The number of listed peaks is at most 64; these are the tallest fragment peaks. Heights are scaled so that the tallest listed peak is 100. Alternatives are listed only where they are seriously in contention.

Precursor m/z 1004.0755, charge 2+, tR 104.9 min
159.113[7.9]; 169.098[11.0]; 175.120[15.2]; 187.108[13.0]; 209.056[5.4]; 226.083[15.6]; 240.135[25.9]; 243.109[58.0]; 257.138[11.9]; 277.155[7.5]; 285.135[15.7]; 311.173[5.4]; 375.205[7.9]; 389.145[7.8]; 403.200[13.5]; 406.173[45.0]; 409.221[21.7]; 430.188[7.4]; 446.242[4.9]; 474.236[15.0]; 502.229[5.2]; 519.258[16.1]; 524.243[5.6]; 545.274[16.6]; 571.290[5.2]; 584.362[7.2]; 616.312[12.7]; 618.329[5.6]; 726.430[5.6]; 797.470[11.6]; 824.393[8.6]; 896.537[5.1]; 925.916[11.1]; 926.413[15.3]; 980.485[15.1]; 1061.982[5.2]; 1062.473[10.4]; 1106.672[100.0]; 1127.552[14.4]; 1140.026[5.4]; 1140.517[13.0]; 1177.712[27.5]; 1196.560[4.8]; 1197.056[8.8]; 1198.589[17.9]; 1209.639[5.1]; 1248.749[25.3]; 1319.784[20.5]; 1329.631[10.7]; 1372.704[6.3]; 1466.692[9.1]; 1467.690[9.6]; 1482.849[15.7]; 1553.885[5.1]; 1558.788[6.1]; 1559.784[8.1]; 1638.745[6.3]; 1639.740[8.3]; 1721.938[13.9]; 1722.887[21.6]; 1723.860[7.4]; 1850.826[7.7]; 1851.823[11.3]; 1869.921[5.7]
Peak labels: {"y1 +R": 175.12, "y8": 726.43, "y9 +A": 797.47, "y10 +V": 896.54, "y12 +PL": 1106.67, "y13 +A": 1177.71, "y14 +A": 1248.75, "y15 +A": 1319.78, "y16 +Y": 1482.85, "y17 +A": 1553.89, "b2 +SV": 187.11, "b2-H2O": 169.10, "a2": 159.11, "internal PAA": 240.14, "internal AAAP": 311.17, "internal PAAY": 403.20, "internal PAAYA": 474.24, "internal PAAYAA": 545.27}
Best hit: SVVPAAYAAAPLVAAAPAVAAR
Posterior probability: 0.99
Could also be: none in contention
Mods: none; Molecular formula: C92H151N25O25; Calculated mass: 2006.1313 Da; Mass error: +2.6 ppm; Share of listed intensity explained: 39%; Bonds covered: 11 of 21; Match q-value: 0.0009; Observed mass: 2006.136 Da; Cleavage: one end was not made by the enzyme; Order not fixed by the main ion series: S1-V2, V3-A5, P11-L12, A15-A21

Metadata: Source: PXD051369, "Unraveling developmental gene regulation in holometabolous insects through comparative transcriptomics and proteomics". The material is from Bombyx mori. Sample conditions: material: whole animal; time: pupa, day 3 post-pupation; stage: pupa. The digestion used trypsin. The spectra come from Orbitrap Exploris 480, and fragmentation was by HCD.